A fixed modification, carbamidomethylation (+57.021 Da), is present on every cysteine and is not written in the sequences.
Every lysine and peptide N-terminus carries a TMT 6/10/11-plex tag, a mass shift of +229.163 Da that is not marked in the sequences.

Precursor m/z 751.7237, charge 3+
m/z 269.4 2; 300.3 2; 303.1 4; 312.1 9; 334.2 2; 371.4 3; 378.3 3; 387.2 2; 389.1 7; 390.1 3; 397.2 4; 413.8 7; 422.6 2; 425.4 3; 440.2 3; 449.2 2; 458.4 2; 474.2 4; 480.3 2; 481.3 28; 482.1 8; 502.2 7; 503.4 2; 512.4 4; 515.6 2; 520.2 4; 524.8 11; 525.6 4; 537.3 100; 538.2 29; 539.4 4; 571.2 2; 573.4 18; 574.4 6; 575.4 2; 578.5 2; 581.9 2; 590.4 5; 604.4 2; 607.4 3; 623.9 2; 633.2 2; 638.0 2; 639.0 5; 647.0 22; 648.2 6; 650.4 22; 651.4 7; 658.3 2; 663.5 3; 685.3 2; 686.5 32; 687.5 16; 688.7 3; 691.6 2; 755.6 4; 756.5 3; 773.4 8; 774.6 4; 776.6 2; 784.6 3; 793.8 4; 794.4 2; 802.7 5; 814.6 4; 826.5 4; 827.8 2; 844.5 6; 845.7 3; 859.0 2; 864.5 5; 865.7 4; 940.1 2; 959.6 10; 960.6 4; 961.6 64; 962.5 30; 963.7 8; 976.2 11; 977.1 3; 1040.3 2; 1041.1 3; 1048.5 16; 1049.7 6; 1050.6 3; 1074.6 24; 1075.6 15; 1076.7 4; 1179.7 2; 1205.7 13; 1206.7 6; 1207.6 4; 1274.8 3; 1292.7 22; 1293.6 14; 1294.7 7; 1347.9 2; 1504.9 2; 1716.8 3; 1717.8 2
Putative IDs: {"MLVISADDMSPDVIPHGAR": 0.99}
Mods: only the fixed ones; Formula: C94[13C]4H162N25[15N]O30S2; Theoretical neutral mass: 2252.1496 Da; Mass error: -0.2 ppm; Explained intensity: 73%; Cleavages seen: 14 of 18
Labelled peaks: 537.3 [y5]; 961.6 [y9]; 686.5 [b4]; 962.5 [y9 iso1]; 538.2 [y5 iso1]; 481.3 [y9++]; 1074.6 [b8]; 650.4 [y6]; 647.0 [b10++]; 1292.7 [b10]; 573.4 [b3]; 1048.5 [y10]; 687.5 [b4 iso1]; 1075.6 [b8 iso1]; 1293.6 [b10 iso1]; 1205.7 [b9]; 976.2 [b16++]; 524.8 [y10++]; 959.6 [b7]; 773.4 [b5]; 651.4 [y6 iso1]; 1206.7 [b9 iso1]; 1049.7 [y10 iso1]; 574.4 [b3 iso1]; 844.5 [b6]; 864.5 [y8]; 590.4 [y11++]; 755.6 [b5-H2O]; 303.1 [y3]; 826.5 [b6-H2O]; 960.6 [b7 iso1]; 845.7 [b6 iso1]; 440.2 [y4]; 784.6 [y15++]; 1179.7 [y11]; 1504.9 [b12]

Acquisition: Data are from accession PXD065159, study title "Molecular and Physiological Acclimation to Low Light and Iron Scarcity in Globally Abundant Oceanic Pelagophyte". Organism(s): Pelagomonas calceolata. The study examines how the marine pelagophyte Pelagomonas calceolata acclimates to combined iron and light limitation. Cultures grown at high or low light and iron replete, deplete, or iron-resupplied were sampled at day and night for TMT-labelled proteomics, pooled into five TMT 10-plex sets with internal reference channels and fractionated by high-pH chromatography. Cell pellets lysed, proteins reduced, alkylated, trypsin digested, C18 desalted, TMT10plex labelled with pooled reference channels, five sets fractionated by high-pH C18 and analysed on an LTQ Orbitrap Velos. The sample: strain: CCMP1756; material: cells; medium: Aquil synthetic seawater; mixed conditions: iron replete, deplete and resupply at high and low light, day and night, plus pooled reference; fraction: 10. Digestion protease: trypsin. The measurements used LTQ Orbitrap Velos as the mass spectrometer and CID for fragmentation. Low-resolution MS/MS; allow 0.5 m/z on fragment masses.